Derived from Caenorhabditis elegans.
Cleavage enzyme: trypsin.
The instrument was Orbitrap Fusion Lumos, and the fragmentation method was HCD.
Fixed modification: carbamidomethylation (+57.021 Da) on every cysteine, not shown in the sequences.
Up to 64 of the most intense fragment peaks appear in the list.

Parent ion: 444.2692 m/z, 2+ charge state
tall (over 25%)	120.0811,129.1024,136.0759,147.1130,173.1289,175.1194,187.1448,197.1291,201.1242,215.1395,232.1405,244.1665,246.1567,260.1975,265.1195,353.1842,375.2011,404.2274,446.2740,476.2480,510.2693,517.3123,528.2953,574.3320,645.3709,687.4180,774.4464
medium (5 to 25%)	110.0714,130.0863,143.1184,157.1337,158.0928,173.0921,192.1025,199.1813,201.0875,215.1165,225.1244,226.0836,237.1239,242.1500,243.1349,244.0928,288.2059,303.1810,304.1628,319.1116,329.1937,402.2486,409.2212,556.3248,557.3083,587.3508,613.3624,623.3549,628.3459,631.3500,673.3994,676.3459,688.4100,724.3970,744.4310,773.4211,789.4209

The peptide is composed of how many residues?
Residue count: 8.

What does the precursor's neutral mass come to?
With 1.00728 as the proton mass, (m/z − 1.00728) × 2 = 886.524 Da.

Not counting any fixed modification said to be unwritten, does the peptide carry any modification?
No, nothing to report.

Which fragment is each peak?
158.0928	y1-NH3
173.1289	a2
175.1194	y1
201.1242	b2
215.1165	y2-NH3
232.1405	y2
446.2740	y4
556.3248	y5-H2O
557.3083	y5-NH3
574.3320	y5
687.4180	y6
774.4464	y7

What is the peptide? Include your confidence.
* LSLQTIGR (prob. 99%)

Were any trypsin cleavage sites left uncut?
No missed cleavages.

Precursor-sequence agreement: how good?
By calculation the m/z is 444.2691, which means an error of +0.3 ppm.

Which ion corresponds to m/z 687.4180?
For m/z 687.4180, the assignment is y6: the last 6 residues (LQTIGR), charge 1+.

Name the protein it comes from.
Nuclear pore complex protein Nup98-Nup96 (npp-10, G5EEH9), residues 1627 to 1634.